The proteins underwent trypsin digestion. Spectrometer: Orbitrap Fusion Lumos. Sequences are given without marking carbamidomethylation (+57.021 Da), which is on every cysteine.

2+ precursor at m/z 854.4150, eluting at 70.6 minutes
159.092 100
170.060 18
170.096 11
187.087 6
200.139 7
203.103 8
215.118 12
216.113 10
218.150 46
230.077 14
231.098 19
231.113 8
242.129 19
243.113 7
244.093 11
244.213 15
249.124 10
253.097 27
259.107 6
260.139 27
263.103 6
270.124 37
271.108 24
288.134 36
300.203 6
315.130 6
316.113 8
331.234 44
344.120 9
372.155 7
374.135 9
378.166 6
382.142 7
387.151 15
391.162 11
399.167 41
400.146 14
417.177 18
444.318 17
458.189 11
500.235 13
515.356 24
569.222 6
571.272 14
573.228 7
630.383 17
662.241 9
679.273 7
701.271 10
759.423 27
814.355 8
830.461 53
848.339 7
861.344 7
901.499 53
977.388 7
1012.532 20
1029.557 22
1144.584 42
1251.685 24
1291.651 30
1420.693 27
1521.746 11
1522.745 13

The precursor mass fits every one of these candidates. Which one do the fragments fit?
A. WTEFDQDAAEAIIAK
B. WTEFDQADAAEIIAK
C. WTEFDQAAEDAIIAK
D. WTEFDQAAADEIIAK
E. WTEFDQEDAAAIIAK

Candidate C. Matching b and y ions: 13 for A, 13 for B, 16 for C, 14 for D and 13 for E.

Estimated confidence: near certain
Assigned peaks: 159.092 [immonium W], 200.139 [y2-H2O], 203.103 [int TE-CO], 218.150 [y2], 231.098 [int TE], 244.093 [int DQ], 260.139 [a2], 263.103 [int FD], 270.124 [b2-H2O], 288.134 [b2], 315.130 [int DQA], 316.113 [int AED], 331.234 [y3], 378.166 [int TEF], 387.151 [int AAED], 391.162 [int FDQ], 399.167 [b3-H2O], 417.177 [b3], 444.318 [y4], 515.356 [y5], 630.383 [y6], 679.273 [b5], 759.423 [y7], 830.461 [y8], 861.344 [b7-NH3], 901.499 [y9], 1012.532 [y10-NH3], 1029.557 [y10], 1144.584 [y11], 1291.651 [y12], 1420.693 [y13], 1521.746 [y14], 1522.745 [y14 isotope]